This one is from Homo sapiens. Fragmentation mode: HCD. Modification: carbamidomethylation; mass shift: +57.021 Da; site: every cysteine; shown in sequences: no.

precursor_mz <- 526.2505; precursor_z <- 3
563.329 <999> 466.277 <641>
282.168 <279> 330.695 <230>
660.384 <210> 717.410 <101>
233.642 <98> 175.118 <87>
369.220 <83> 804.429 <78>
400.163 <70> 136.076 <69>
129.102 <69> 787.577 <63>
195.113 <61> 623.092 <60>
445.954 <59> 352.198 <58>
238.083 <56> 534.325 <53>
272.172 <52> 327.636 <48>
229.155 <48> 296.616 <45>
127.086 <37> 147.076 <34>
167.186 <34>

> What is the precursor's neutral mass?
From (m/z − 1.00728) × 3 we get 1575.730 Da.

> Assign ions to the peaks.
- y1, 175.12
- y2, 272.17
- y3, 369.22
- y4, 466.28
- y4^2+, 233.64
- y5, 563.33
- y5^2+, 282.17
- y6, 660.38
- y6^2+, 330.70
- y7, 717.41
- y8, 804.43
- b5, 400.16
- y3-NH3, 352.20
- int. PP, 195.11

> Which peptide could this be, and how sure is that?
MGPGGMNQSGPPPPPR (prob. 99%)

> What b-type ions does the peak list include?
b5.

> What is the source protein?
Protein SSXT (SS18, Q15532), residues 85 to 100.